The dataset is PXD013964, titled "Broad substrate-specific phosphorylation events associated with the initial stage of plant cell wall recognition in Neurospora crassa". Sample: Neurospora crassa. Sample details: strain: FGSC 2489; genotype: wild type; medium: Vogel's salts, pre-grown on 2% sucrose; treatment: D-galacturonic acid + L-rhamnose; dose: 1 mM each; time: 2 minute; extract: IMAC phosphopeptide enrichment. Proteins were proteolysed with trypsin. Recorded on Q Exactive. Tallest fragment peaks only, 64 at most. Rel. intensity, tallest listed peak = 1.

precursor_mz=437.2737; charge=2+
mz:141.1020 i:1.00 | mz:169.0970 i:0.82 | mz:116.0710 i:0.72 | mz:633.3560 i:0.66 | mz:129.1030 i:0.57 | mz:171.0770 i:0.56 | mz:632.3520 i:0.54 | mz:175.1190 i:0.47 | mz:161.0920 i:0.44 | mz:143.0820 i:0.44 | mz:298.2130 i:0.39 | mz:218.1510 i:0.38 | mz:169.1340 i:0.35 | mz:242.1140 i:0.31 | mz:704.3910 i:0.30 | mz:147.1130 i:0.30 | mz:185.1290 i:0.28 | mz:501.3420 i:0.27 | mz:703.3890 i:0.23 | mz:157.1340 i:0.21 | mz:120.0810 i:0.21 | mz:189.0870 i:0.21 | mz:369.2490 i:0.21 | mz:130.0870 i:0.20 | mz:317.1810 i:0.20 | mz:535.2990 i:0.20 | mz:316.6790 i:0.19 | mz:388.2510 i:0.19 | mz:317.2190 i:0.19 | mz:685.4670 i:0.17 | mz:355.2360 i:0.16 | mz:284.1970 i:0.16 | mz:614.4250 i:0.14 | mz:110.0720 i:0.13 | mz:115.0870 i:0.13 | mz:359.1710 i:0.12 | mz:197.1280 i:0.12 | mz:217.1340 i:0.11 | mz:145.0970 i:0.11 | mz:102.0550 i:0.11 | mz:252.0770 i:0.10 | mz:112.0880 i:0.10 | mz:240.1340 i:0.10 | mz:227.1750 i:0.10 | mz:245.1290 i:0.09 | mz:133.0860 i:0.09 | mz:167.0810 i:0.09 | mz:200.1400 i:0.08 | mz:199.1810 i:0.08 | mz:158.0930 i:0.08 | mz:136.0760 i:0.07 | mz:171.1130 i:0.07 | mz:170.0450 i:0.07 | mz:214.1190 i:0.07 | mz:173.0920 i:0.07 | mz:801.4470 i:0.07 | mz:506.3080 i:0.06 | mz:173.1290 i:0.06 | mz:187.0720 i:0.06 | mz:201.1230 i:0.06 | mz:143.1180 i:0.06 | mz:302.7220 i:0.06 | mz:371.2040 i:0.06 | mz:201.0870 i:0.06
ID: STAILAVAK
Estimated probability: 0.99
Modified residues: none
Monoisotopic mass: 872.5331 Da
Share of listed intensity explained: 35%
Cleavages seen: 7 of 8
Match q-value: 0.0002
Taxon: Neurospora crassa
Measured neutral mass: 872.533 Da
Order not fixed by the main ion series: S1-T2
Interpreted peaks:
* 147.1130 = y1
* 218.1510 = y2
* 317.2190 = y3
* 388.2510 = y4
* 501.3420 = y5
* 614.4250 = y6
* 685.4670 = y7
* 189.0870 = b2
* 129.1030 = y1-18
* 130.0870 = y1-17
* 200.1400 = y2-18
* 201.1230 = y2-17
* 171.0770 = b2-18
* 242.1140 = b3-18
* 161.0920 = a2
* 284.1970 = int. LAV
* 298.2130 = int. AIL
* 355.2360 = int. LAVA
* 369.2490 = int. AILA